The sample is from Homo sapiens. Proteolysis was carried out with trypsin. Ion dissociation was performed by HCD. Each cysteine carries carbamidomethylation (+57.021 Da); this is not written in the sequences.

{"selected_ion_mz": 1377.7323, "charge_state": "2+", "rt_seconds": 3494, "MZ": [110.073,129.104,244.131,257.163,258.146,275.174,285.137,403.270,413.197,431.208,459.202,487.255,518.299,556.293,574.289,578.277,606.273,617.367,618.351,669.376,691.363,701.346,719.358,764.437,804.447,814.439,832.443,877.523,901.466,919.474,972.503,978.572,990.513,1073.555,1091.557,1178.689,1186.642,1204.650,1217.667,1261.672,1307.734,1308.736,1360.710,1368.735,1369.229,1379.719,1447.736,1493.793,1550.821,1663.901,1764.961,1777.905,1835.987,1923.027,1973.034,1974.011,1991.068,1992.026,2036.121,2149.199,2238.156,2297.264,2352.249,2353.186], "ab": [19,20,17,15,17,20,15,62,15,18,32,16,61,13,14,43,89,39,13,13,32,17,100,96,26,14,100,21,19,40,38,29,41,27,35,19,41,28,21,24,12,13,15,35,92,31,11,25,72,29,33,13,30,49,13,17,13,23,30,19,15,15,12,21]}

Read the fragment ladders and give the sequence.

Precursor m/z = 1377.7323, charge = 2+, neutral mass = 2753.450 Da.

y ions: C-terminus first, starting mass water plus a proton (19.018):
y2 275.174: +256.156 = possibly K + Q
y3 403.270: +128.096 = K
y4 518.299: +115.029 = D
y5 617.367: +99.068 = V
y6 764.437: +147.070 = F
y7 877.523: +113.086 = L/I
y8 978.572: +101.049 = T
y10 1178.689: +200.117 = possibly L/I + S, or T + V
y11 1307.734: +129.045 = E
y13 1493.793: +186.059 = possibly A + D, or E + G
y14 1550.821: +57.028 = G
y15 1663.901: +113.080 = L/I
y16 1764.961: +101.060 = T
y17 1835.987: +71.026 = A
y18 1923.027: +87.040 = S
y19 2036.121: +113.094 = L/I
y20 2149.199: +113.078 = L/I
Spacing between the final y ion and MH+: 605.26 = a gap that this step does not resolve

b series, reading in from the N-terminus, initial value a proton (1.007):
b? 459.202: +458.195 = a gap that this step does not resolve
b? 606.273: +147.071 = F
b? 719.358: +113.085 = L/I
b? 832.443: +113.085 = L/I
b? 919.474: +87.031 = S
b? 990.513: +71.039 = A
b? 1091.557: +101.044 = T
b? 1204.650: +113.093 = L/I
b? 1261.672: +57.022 = G
b? 1447.736: +186.064 = possibly W, or A + D, or E + G

Putting the steps together: <gap 458.195>FLLSATLG<gap 186.064>E<gap 200.117>TLFVDK<gap 256.156>. This is not a full sequence. L = Leu or Ile.

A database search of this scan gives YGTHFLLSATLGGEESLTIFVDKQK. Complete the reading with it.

458.195 = YGTH (calculated 458.191)
186.064 = GE (calculated 186.064)
200.117 = SL (calculated 200.116)
256.156 = QK (calculated 256.154)
Its calculated mass is 2753.428 Da, and the precursor gives 2753.450.

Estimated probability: 99%
Fragment ions:
m/z 275.174: y(2)
m/z 403.270: y(3)
m/z 518.299: y(4)
m/z 617.367: y(5)
m/z 764.437: y(6)
m/z 877.523: y(7)
m/z 978.572: y(8)
m/z 1178.689: y(10)
m/z 1307.734: y(11)
m/z 1493.793: y(13)
m/z 1550.821: y(14)
m/z 1663.901: y(15)
m/z 1764.961: y(16)
m/z 1835.987: y(17)
m/z 1923.027: y(18)
m/z 2036.121: y(19)
m/z 2149.199: y(20)
m/z 459.202: b(4)
m/z 606.273: b(5)
m/z 719.358: b(6)
m/z 832.443: b(7)
m/z 919.474: b(8)
m/z 990.513: b(9)
m/z 1091.557: b(10)
m/z 1204.650: b(11)
m/z 1261.672: b(12)
m/z 1447.736: b(14)
m/z 129.104: y(1)-18
m/z 257.163: y(2)-18
m/z 258.146: y(2)-17
m/z 701.346: b(6)-18
m/z 814.439: b(7)-18
m/z 901.466: b(8)-18
m/z 972.503: b(9)-18
m/z 1073.555: b(10)-18
m/z 1186.642: b(11)-18
m/z 1973.034: b(19)-18
m/z 431.208: a(4)
m/z 578.277: a(5)
m/z 691.363: a(6)
m/z 804.447: a(7)
m/z 1368.735: p-18^2
m/z 1369.229: p-17^2
m/z 244.131: internal-DK
m/z 285.137: internal-HF
m/z 110.073: immonium H
m/z 1308.736: y(11)+i